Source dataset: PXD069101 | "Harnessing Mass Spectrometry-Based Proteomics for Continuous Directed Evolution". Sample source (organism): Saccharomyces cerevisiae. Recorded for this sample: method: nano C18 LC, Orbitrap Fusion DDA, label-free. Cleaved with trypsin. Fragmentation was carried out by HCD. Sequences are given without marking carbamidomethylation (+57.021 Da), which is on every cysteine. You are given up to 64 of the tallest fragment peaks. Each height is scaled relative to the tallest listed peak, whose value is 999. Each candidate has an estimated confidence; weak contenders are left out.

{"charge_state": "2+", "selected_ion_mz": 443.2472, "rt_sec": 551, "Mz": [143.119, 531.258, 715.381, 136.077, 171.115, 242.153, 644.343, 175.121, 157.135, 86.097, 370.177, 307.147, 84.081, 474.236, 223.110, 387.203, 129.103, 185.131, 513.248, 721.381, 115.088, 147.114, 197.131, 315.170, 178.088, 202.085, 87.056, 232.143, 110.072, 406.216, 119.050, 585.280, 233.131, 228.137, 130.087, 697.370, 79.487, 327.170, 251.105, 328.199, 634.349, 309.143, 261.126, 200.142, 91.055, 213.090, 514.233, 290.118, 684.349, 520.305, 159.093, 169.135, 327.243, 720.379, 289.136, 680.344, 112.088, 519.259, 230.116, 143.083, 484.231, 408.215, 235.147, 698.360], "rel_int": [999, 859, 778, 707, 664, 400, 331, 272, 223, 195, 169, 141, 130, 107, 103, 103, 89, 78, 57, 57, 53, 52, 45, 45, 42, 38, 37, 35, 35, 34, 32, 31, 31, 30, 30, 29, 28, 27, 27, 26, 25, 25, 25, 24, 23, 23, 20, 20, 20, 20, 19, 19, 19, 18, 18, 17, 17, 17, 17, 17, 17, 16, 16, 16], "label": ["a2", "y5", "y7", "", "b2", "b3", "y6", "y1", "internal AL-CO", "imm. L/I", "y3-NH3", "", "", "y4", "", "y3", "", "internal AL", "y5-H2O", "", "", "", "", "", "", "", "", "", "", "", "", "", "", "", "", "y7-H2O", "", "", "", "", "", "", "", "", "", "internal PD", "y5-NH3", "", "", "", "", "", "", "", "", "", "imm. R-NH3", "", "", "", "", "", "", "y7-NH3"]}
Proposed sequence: AVALGSPDR (firm)
Mods: none
Mass error: +9.3 ppm
Share of listed intensity explained: 70%
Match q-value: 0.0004
Source protein: V-type proton ATPase catalytic subunit A (VMA1, P17255)
Location: 853-861
Protein's organism: Saccharomyces cerevisiae